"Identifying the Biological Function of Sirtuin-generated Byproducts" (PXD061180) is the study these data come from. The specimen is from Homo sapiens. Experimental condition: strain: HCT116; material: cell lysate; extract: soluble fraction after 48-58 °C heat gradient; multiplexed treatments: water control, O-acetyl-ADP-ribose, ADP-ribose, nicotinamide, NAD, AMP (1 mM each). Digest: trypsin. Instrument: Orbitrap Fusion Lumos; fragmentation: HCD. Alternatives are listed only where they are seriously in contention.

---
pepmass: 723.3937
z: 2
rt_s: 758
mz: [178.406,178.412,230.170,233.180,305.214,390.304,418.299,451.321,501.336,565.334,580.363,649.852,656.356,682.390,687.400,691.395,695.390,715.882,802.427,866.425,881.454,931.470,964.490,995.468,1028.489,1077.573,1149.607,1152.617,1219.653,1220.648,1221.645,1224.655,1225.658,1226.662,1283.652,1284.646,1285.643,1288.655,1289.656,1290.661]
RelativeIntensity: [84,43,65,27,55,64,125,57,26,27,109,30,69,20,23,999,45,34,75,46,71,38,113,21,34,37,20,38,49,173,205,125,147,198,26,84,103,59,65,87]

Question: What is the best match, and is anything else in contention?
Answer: (+304.21)-LM(+15.99)GEDEK(+304.21)
Confidence: confident

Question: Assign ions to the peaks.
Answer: 305.214 = intact tag | 390.304 = a1 | 418.299 = b1 | 451.321 = y1 | 501.336 = b2-CH4SO | 565.334 = b2 | 580.363 = y2 | 687.400 = b4-CH4SO | 691.395 = prec-CH4SO(2+) | 695.390 = y3 | 802.427 = b5-CH4SO | 866.425 = b5 | 881.454 = y5 | 931.470 = b6-CH4SO | 964.490 = y6-CH4SO | 995.468 = b6 | 1028.489 = y6

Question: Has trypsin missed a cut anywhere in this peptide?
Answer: No site was missed.

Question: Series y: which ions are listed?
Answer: y1, y2, y3, y5 and y6.